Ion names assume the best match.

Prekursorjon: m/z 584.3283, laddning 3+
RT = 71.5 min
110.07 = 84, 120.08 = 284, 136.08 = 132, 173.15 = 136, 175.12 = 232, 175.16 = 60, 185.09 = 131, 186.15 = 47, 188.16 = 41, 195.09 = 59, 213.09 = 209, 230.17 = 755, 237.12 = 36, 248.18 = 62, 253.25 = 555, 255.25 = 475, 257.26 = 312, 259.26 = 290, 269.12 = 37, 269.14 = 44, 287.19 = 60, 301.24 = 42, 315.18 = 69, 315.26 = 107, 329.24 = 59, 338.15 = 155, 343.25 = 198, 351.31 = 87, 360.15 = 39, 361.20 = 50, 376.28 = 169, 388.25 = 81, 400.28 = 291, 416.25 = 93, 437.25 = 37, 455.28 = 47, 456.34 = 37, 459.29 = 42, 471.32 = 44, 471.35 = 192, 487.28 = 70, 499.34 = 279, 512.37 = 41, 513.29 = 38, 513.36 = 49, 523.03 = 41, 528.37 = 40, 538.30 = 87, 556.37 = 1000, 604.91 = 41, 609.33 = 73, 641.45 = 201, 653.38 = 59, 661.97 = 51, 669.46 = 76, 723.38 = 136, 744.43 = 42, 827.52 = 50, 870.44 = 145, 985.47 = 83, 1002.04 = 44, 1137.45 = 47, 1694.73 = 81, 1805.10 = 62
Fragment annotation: y1 +R (175.12), y3 +YV (437.25), y4 +T (538.30), y5 +A (609.33), y6 +N (723.38), y7 +F (870.44), y8 +D (985.47), b1 +(+229.16)-L (343.25), b2 +G (400.28), b3 +V (499.34), b4 +G (556.37), b5 +I (669.46), a1 (315.26), a3 (471.35), a4 (528.37), a5 (641.45), int. PDF (360.15), immonium F (120.08), immonium Y (136.08), intact tag (230.17)
Candidate: (+229.16)-LGVGIPDFNATYVR
How sure: 99%
Competing matches: none found
Molecular formula: C78[13C]4H128N19[15N]O22
Error: +0.8 ppm
Intensity explained: 50%
Bond coverage: 12 of 13
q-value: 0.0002
Protein: HR-like lesion-inducer (KIW84_063726, A0A9D5A837)
Location: 53-66
Measured neutral mass: 1749.963 Da
Residues the ladder does not order: Y12-V13

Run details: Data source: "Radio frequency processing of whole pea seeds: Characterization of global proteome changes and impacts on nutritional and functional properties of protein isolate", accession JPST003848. Sample source (organism): Lathyrus oleraceus subsp. oleraceus. Sample details: material: seed protein isolate. Protease: trypsin. The mass spectrometer was Q Exactive.